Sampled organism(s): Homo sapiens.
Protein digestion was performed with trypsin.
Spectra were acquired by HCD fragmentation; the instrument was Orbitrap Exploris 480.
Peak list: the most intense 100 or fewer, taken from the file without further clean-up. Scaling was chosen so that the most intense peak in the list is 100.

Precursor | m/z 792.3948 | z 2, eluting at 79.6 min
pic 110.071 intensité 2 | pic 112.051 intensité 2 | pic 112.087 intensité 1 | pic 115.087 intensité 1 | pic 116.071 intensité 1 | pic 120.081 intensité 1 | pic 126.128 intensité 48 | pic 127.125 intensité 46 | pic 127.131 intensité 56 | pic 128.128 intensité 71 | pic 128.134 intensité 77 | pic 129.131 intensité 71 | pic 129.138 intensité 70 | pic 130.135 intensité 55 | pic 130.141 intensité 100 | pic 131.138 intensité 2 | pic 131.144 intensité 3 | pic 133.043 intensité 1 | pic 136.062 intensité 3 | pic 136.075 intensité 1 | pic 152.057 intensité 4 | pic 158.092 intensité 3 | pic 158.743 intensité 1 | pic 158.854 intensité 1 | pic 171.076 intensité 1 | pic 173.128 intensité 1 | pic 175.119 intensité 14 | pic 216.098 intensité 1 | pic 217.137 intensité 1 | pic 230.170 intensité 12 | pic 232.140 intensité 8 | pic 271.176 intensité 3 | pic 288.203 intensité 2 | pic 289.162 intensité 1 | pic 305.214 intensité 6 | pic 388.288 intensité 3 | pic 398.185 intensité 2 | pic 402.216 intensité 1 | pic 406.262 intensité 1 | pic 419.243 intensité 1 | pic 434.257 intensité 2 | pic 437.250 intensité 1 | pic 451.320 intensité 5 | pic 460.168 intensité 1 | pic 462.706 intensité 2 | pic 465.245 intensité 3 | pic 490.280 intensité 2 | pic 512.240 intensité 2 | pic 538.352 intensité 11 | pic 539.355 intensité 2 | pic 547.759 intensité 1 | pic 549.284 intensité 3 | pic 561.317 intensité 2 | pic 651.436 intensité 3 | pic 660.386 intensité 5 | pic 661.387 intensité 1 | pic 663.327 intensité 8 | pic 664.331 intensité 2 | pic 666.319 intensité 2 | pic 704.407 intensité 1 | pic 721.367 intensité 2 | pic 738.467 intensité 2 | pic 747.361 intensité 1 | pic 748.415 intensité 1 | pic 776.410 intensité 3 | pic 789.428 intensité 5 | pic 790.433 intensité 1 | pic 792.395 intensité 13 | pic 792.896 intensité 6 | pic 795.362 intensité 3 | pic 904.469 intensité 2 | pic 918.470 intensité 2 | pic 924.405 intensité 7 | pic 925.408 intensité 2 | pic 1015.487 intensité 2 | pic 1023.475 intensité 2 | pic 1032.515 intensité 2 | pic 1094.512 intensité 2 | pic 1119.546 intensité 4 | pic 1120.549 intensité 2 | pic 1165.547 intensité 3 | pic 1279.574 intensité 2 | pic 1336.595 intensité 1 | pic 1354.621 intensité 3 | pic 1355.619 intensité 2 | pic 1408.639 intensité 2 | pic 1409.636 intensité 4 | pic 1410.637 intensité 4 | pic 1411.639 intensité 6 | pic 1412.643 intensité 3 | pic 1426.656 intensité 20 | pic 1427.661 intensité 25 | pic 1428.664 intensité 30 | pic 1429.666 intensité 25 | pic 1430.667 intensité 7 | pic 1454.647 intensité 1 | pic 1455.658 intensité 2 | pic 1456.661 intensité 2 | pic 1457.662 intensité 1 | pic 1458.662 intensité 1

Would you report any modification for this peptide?
Modified: yes (a TMTpro tag on the N-terminus and carbamidomethylation on C1).

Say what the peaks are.
- y1, 175.119
- y2, 288.203
- y3, 419.243
- y4, 490.280
- y5, 561.317
- y6, 660.386
- y7, 789.428
- y8, 918.470
- y9, 1032.515
- y10, 1119.546
- b1, 465.245
- b3, 666.319
- b4, 795.362
- b5, 924.405
- b6, 1023.475
- b7, 1094.512
- b8, 1165.547
- y1-NH3, 158.092
- y2-NH3, 271.176
- y3-NH3, 402.216
- y9-NH3, 1015.487
- a1, 437.250
- parent^2+, 792.395
- SNEE internal, 460.168
- R-NH3 immonium, 112.087
- C(cam) immonium, 133.043
- whole tag, 305.214
- reporter, 126.128
- reporter, 127.125
- reporter, 127.131
- reporter, 128.128
- reporter, 128.134
- reporter, 129.131
- reporter, 129.138
- reporter, 130.135
- reporter, 130.141
- reporter, 131.138
- reporter, 131.144
- y6 13C, 661.387
- y7 13C, 790.433
- parent^2+ 13C, 792.896
- b5 13C, 925.408
- y10 13C, 1120.549

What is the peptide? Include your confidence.
[TMTpro]-C[Carbamidomethyl]SNEEVAAMIR (0.99)

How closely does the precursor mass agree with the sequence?
Expected m/z 792.3957; deviation -1.1 ppm.

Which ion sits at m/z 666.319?
Identity of m/z 666.319: b3 - the first 3 residues (CSN), charge 1+.